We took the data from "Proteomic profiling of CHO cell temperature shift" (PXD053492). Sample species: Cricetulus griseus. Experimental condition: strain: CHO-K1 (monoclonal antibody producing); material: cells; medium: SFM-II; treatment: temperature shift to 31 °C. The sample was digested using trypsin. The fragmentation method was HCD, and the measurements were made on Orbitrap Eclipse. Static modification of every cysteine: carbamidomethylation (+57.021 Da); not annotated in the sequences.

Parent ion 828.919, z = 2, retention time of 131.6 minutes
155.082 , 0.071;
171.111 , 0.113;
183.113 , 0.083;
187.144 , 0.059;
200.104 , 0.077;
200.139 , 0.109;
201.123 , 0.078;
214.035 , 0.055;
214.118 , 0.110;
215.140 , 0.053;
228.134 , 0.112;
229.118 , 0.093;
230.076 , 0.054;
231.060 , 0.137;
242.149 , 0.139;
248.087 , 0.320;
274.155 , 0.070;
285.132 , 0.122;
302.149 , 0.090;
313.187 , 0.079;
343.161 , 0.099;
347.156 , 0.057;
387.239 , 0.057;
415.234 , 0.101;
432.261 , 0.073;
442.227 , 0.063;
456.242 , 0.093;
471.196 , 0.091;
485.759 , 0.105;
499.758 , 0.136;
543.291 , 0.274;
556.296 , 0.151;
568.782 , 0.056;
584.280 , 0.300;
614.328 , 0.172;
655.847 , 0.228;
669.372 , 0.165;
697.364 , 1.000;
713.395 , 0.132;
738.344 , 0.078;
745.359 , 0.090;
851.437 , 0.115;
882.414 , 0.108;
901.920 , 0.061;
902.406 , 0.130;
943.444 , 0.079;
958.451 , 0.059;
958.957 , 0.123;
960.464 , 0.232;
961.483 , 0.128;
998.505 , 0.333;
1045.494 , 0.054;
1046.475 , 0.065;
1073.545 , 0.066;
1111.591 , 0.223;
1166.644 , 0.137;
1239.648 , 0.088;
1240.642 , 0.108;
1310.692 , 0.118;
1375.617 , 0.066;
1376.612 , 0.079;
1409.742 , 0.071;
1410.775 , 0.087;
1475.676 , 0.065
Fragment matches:
| m/z | ion |
|---|---|
| 155.082 | int. PG |
| 171.111 | int. AV |
| 200.104 | int. QA |
| 201.123 | int. DL-CO |
| 214.118 | int. VN |
| 229.118 | int. DL |
| 230.076 | y(2)-H2O |
| 231.060 | y(2)-NH3 |
| 242.149 | int. LQ |
| 248.087 | y(2) |
| 285.132 | b(2) |
| 302.149 | int. PGF |
| 313.187 | int. LQA |
| 347.156 | y(3) |
| 415.234 | int. LPGF |
| 471.196 | b(4) |
| 499.758 | b(9) 2+ |
| 543.291 | int. PGFLQ |
| 556.296 | b(10) 2+ |
| 584.280 | b(5) |
| 614.328 | int. PGFLQA |
| 655.847 | b(12) 2+ |
| 669.372 | a(6) |
| 697.364 | b(6) |
| 851.437 | b(8) |
| 943.444 | y(9)-NH3 |
| 960.464 | y(9) |
| 998.505 | b(9) |
| 1073.545 | y(10) |
| 1111.591 | b(10) |
| 1239.648 | b(11) |
| 1240.642 | b(11) isotope |
| 1310.692 | b(12) |
| 1409.742 | b(13) |
Rank 1: HFADLLPGFLQAVND, probability 0.99
Molecular formula: C77H113N19O22 | Monoisotopic mass: 1655.8308 Da | Matched intensity: 69% | Cleavages seen: 10 of 14